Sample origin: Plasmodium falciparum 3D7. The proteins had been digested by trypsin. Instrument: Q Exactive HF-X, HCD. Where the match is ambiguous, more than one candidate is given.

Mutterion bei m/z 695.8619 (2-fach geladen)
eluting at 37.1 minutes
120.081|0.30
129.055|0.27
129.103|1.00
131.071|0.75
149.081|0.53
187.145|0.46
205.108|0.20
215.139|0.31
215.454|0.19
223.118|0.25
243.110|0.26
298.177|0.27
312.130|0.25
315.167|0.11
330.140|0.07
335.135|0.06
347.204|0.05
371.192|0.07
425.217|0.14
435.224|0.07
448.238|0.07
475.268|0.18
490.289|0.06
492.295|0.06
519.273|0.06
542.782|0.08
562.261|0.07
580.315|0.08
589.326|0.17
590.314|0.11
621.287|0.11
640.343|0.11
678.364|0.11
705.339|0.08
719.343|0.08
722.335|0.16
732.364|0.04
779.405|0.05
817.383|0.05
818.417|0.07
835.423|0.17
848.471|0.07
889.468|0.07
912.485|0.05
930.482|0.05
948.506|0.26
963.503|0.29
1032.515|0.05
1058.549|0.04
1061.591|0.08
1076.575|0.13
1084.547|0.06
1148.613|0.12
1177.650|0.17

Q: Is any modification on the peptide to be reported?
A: No modifications to list.

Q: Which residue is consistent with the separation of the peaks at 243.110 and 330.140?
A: A difference of 87.030 is observed; it matches serine (S), residue mass 87.032.

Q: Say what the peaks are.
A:
ion	m/z
y1-H2O	129.103
b2	243.110
b3-H2O	312.130
b3	330.140
b4-H2O	425.217
y5	435.224
y7	621.287
y8	722.335
y9	835.423
y10-H2O	930.482
y10	948.506
y11	1061.591
y12	1148.613

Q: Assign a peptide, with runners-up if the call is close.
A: NQSIIITGESGSGK - 99%

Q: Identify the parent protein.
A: Myosin E, putative (PF3D7_0613900, C6KSY1), residues 178 to 191.

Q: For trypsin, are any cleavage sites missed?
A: Count: 0.